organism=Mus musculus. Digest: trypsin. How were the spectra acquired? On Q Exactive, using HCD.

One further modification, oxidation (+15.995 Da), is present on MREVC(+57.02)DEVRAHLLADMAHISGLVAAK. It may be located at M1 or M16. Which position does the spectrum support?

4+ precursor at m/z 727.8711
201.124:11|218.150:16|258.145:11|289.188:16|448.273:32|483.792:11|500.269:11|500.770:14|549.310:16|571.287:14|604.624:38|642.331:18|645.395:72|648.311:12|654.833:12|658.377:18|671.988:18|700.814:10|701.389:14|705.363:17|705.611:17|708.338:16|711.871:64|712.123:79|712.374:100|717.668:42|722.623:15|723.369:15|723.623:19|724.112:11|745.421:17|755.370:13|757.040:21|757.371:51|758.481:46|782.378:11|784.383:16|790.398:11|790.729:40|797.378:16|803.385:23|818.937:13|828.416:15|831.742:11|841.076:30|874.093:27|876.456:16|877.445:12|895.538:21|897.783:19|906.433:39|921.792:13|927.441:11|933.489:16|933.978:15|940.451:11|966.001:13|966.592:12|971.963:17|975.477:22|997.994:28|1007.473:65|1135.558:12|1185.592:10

The ion evidence from b15³⁺ at 604.624, y19³⁺ at 658.377 and b15²⁺ at 906.433 matches a modified M1 and not a modification on M16. The peptide is M(+15.99)REVC(+57.02)DEVRAHLLADMAHISGLVAAK, with the modification on M1.

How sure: near certain
Matched peaks:
  201.124 y2-NH3
  218.150 y2
  258.145 internal ISG
  289.188 y3
  448.273 y9²⁺
  483.792 y10²⁺
  549.310 y11²⁺
  604.624 b15³⁺
  645.395 y7
  648.311 b16³⁺
  658.377 y19³⁺
  671.988 b17³⁺
  701.389 y20³⁺
  711.871 parent-CH4SO⁴⁺
  712.123 parent-CH4SO⁴⁺+i
  712.374 parent-CH4SO⁴⁺+2i
  717.668 b18³⁺
  723.369 parent-H2O⁴⁺
  723.623 parent-NH3⁴⁺
  755.370 b19³⁺
  758.481 y8
  784.383 b20³⁺
  803.385 b21³⁺
  841.076 b22³⁺
  874.093 b23³⁺
  895.538 y9
  897.783 b24³⁺
  906.433 b15²⁺
  966.592 y10
  971.963 b16²⁺
  1007.473 b17²⁺